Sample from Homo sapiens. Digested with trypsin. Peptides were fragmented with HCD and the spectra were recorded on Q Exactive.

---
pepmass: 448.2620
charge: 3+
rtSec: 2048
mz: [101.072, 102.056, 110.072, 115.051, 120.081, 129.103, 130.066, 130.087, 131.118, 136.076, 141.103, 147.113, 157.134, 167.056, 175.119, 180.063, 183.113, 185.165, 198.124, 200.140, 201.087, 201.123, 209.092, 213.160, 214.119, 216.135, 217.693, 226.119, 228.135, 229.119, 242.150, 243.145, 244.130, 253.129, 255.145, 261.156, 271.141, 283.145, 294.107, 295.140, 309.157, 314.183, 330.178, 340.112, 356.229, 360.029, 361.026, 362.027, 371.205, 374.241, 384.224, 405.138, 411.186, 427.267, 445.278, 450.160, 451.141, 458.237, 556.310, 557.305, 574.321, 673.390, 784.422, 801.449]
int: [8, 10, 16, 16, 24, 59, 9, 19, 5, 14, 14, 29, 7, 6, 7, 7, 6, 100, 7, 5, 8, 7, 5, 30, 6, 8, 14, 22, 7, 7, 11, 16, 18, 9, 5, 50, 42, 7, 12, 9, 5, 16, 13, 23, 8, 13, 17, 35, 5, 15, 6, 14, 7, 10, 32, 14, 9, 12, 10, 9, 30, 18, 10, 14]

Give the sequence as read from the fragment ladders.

A neutral mass of 1341.764 Da follows from the precursor at m/z 448.2620 with charge 3+.

y-ion series, C-terminus onward, starting at 19.018 (water plus a proton):
y1 147.113: +128.095 = K
y2 261.156: +114.043 = N
y3 374.241: +113.085 = L/I
y4 445.278: +71.037 = A
y5 574.321: +129.043 = E
y6 673.390: +99.069 = V
y7 801.449: +128.059 = Q
Going from the last y ion to the whole peptide (MH+): 541.32 = a gap of unknown composition

Partial sequence: (541.32 Da)QVEALNK. Each L may be isoleucine.

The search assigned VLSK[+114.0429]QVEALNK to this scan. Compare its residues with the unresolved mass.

541.32 = VLSK[+114.0429] (calculated 541.322)
Calculated mass 1341.762 Da; observed 1341.764 Da.

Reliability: very strong, 99%
Peak annotations: 185.17 a2, 129.10 y1-H2O, 261.16 y2, 445.28 y4, 213.16 b2, 574.32 y5, 147.11 y1, 130.09 y1-NH3, 244.13 y2-NH3, 673.39 y6, 243.15 y2-H2O, 374.24 y3, 801.45 y7, 458.24 internal-SK[+114.0429]Q, 784.42 y7-NH3, 427.27 y4-H2O, 556.31 y5-H2O, 102.06 imm E, 557.31 y9-NH3(2+), 101.07 imm Q, 356.23 y3-H2O